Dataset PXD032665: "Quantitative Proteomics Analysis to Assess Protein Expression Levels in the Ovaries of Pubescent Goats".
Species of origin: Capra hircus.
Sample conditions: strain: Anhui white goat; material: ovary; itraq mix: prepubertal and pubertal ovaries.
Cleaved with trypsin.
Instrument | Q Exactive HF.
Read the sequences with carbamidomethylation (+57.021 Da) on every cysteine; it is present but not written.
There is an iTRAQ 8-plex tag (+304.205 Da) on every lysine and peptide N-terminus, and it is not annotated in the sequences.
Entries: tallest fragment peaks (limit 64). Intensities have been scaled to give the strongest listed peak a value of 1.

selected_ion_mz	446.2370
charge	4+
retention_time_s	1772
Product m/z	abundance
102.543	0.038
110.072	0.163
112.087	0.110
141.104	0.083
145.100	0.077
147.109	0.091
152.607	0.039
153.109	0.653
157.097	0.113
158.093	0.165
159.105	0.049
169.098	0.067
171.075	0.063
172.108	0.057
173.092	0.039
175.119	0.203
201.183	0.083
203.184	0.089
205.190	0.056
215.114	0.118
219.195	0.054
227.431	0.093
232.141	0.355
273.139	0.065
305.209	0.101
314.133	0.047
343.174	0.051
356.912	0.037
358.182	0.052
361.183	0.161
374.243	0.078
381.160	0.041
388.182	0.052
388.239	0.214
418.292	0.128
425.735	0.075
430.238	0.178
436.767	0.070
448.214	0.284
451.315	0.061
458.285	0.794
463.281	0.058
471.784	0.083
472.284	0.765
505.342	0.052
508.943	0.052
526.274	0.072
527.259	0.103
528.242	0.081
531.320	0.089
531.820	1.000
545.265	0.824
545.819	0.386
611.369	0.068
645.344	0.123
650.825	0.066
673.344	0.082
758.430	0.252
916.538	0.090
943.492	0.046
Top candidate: LSNRPAFM(ox)PSEGR (confidence 99%)
Explained intensity: 47% | Taxon: Capra hircus | Neutral mass: 1780.919 Da | Residues the ladder does not order: S2-R4
Matched peaks:
immonium R-17: 112.09
internal PA-28: 141.10
y1-17: 158.09
internal PA: 169.10
y1: 175.12
y2-17: 215.11
y2: 232.14
y5^2: 273.14
internal PSE: 314.13
y3-18: 343.17
internal SNR: 358.18
y3: 361.18
b4^2: 388.24
b1: 418.29
parent-64^4: 430.24
b5^2: 436.77
y4: 448.21
b6-18^2: 463.28
b6^2: 472.28
y5-18: 527.26
y5-17: 528.24
y5: 545.27
b7^2: 545.82